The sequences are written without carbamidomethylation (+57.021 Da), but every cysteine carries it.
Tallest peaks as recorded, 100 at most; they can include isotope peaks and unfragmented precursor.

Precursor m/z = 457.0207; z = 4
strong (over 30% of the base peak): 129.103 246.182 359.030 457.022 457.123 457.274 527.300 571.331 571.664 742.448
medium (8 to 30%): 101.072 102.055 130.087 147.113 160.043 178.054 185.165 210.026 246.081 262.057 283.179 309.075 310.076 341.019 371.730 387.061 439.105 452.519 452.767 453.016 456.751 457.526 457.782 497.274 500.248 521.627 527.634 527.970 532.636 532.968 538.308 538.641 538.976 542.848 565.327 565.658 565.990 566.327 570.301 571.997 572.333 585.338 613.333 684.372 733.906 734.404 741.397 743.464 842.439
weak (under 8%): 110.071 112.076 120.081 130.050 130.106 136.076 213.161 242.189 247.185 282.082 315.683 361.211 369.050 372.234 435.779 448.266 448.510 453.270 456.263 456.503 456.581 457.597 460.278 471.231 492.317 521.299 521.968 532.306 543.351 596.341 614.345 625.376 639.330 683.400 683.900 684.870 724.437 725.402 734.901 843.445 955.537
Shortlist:
  IVREDQTLKPGKVDVK 99%
Monoisotopic mass: 1824.0469 Da
Mass error: +3.7 ppm
Bonds covered: 11 of 15
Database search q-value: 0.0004
Protein's organism: Homo sapiens
Neutral mass: 1824.054 Da
Matched peaks:
129.103	y1-H2O
457.274	precursor++++ isotope
571.331	y15+++
571.664	y15+++ isotope
246.182	y2
457.022	precursor++++
742.448	y7
527.300	b14+++
571.997	y15+++ 2nd isotope
527.634	b14+++ isotope
185.165	a2
538.308	y14+++
538.641	y14+++ isotope
457.526	precursor++++ 2nd isotope
585.338	a5
452.767	precursor-NH3++++
147.113	y1
453.016	precursor-NH3++++ isotope
613.333	b5
842.439	b7
452.519	precursor-H2O++++
497.274	PGKVD internal
371.730	y7++
542.848	y10++
130.087	y1-NH3
527.970	b14+++ 2nd isotope
572.333	y15+++ 3rd isotope
101.072	Q immonium
500.248	VRED internal
741.397	b6
538.976	y14+++ 2nd isotope
102.055	E immonium
283.179	KPG internal
453.270	precursor-NH3++++ 2nd isotope
683.400	b12++
247.185	y2 isotope
683.900	b12++ isotope
130.106	y1-H2O isotope
213.161	b2
435.779	y8++
596.341	PGKVDV internal
843.445	b7 isotope
543.351	y10++ isotope
361.211	y3
460.278	y4
955.537	b8
724.437	y7-H2O
372.234	y7++ isotope
492.317	y9++

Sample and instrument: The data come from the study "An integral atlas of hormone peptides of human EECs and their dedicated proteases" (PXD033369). Species sampled: Homo sapiens. Experimental condition: genotype: wild type. No protease was used to prepare these peptides. These spectra were measured on Orbitrap Exploris 480.